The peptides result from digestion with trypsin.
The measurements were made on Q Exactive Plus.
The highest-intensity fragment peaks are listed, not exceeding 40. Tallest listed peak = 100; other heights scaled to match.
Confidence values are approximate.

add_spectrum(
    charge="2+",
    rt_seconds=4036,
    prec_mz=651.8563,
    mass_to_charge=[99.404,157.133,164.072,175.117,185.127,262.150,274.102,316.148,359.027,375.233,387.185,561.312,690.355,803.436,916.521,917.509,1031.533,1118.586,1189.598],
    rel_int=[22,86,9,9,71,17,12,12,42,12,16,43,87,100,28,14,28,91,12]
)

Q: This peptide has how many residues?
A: Residue count: 11.

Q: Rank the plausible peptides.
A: LASDLLEWISR (very high, 99%)

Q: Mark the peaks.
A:
m/z 157.13: a2
m/z 175.12: y1
m/z 185.13: b2
m/z 262.15: y2
m/z 274.10: internal-ASD
m/z 316.15: internal-SDL
m/z 375.23: y3
m/z 387.19: b4
m/z 561.31: y4
m/z 690.36: y5
m/z 803.44: y6
m/z 916.52: y7
m/z 1118.59: y9